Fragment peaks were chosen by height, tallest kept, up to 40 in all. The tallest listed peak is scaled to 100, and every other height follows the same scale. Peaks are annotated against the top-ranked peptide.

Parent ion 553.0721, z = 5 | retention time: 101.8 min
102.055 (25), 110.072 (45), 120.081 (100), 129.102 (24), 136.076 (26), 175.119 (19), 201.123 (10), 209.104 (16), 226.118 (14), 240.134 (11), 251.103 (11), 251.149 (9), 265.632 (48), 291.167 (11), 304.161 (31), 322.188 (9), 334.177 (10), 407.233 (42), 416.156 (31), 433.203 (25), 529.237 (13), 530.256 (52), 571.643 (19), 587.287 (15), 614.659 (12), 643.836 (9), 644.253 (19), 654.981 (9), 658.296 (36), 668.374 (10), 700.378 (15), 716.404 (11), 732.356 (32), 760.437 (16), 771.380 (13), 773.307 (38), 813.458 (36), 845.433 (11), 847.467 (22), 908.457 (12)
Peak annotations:
- imm(E), 102.055
- imm(H), 110.072
- imm(F), 120.081
- imm(Y), 136.076
- y1, 175.119
- internal GAP, 226.118
- a2, 251.103
- internal HL, 251.149
- y4²⁺, 265.632
- y2, 304.161
- b3, 416.156
- y3, 433.203
- b4, 529.237
- y4, 530.256
- y15³⁺, 571.643
- y10²⁺, 587.287
- y16³⁺, 614.659
- y11²⁺, 643.836
- y12²⁺, 700.378
- b6, 773.307
- y8, 908.457
Peptide: DYHLDEFEANKILHQHLGAPEER [very high, 99%]
Molecular formula: C122H181N35O39; Calculated monoisotopic mass: 2760.3256 Da; Precursor error: -0.5 ppm; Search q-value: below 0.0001; Organism: Mus musculus; Neutral mass: 2760.324 Da; Order taken from the database: D1-H3, D5-E6, A9-K11, H14-Q15, H16-A19

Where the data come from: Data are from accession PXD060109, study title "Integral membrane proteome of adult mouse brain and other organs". Sampled organism(s): Mus musculus. Digestion of the proteins employed trypsin.